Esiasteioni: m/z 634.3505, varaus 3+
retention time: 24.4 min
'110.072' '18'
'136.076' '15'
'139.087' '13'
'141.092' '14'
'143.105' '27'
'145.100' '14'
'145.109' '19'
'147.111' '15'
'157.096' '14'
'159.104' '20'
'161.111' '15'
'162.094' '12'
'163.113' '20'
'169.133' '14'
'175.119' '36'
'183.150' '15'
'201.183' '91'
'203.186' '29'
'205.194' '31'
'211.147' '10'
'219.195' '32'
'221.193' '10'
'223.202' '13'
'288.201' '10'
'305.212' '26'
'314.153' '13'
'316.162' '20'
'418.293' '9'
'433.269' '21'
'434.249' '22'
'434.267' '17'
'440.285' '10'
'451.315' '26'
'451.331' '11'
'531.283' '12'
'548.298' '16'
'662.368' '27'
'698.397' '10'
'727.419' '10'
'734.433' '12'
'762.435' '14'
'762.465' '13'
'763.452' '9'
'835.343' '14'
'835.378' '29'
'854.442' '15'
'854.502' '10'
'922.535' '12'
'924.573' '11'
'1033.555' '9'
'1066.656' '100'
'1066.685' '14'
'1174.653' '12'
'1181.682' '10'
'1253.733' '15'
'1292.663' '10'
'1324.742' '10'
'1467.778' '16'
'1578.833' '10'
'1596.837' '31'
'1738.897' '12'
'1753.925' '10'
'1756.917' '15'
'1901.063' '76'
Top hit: (+304.21)-ELDRNELFEK(+304.21)
Confidence in the match: very likely
Theoretical neutral mass: 1900.0516 Da | Precursor error: -11.5 ppm | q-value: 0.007
Peak labels:
| m/z | ion |
|---|---|
| 305.212 | whole tag |
| 434.249 | b1 |
| 451.315 | y1 |
| 531.283 | b6++ |
| 662.368 | b3 |
| 727.419 | y3 |
| 1174.653 | b7 |
| 1901.063 | precursor |

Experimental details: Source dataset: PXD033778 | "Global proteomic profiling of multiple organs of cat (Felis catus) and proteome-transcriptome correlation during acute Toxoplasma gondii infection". Origin (species): Felis catus. The sample: time: 7 days post-infection. Digestion of the proteins employed trypsin. Measured on TripleTOF 5600.